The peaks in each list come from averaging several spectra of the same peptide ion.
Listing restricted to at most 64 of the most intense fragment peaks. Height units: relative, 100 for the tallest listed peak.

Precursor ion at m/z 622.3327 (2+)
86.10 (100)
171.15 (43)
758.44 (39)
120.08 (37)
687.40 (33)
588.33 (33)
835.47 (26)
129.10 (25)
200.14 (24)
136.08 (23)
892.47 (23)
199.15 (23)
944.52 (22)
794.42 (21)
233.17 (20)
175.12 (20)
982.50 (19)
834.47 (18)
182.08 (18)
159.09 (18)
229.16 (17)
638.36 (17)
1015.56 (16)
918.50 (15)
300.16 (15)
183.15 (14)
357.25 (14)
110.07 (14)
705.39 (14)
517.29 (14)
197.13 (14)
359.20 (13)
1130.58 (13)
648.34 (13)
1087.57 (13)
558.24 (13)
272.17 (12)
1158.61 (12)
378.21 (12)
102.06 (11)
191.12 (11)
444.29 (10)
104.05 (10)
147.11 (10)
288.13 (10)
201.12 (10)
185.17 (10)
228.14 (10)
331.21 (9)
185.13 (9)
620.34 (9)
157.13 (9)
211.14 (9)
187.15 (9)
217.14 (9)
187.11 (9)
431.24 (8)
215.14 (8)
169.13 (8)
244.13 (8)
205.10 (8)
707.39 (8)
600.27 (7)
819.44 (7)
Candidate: LGEWAVAWGVR
Certainty: 99%
Next best: none
Modifications: none; Formula: C59H86N16O14; Calculated mass: 1242.6509 Da; Share of listed intensity explained: 30%; Source protein: Uncharacterized protein YbjS (ybjS, P75821); Order not shown by the fragments: G2-E3, G9-V10
Marked peaks: 86.10: immonium L/I; 102.06: immonium E; 159.09: immonium W; 175.12: y1; 300.16: b3; 331.21: y3; 517.29: y4; 588.33: y5; 687.40: y6; 758.44: y7; 944.52: y8; 1130.58: y10

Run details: The material is from Escherichia coli. Fragmentation was carried out by HCD.